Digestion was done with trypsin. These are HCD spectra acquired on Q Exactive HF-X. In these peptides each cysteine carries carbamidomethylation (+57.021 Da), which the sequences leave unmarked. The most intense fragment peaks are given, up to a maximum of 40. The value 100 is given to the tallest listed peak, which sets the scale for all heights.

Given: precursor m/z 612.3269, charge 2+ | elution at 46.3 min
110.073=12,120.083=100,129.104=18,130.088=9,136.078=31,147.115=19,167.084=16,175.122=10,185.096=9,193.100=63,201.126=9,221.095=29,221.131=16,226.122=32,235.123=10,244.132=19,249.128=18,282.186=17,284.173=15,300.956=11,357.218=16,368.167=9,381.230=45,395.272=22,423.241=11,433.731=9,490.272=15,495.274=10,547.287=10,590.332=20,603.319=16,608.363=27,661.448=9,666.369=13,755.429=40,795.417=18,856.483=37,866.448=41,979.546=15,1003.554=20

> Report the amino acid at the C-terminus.
K (lysine).

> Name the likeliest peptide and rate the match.
* GYFTFINPHK (90%)

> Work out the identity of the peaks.
Imm-H: 110.07
Imm-F: 120.08
y1-H2O: 129.10
y1-NH3: 130.09
Imm-Y: 136.08
y1: 147.12
a2: 193.10
b2: 221.10
int FT-CO: 221.13
int PH: 235.12
int FT: 249.13
y2: 284.17
b3: 368.17
y3: 381.23
y4: 495.27
precursor-H2O++: 603.32
y5: 608.36
y6: 755.43
y7: 856.48
y8: 1003.55

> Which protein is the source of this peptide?
Sigma 54-interacting transcriptional regulator (MX635_08305, A0AAW8RDW4, Carnobacterium divergens), residues 841 to 850 (not unique: other genes encoding it, 1).

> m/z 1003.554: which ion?
That peak, m/z 1003.554, is y8: the last 8 residues (FTFINPHK), charge 1+.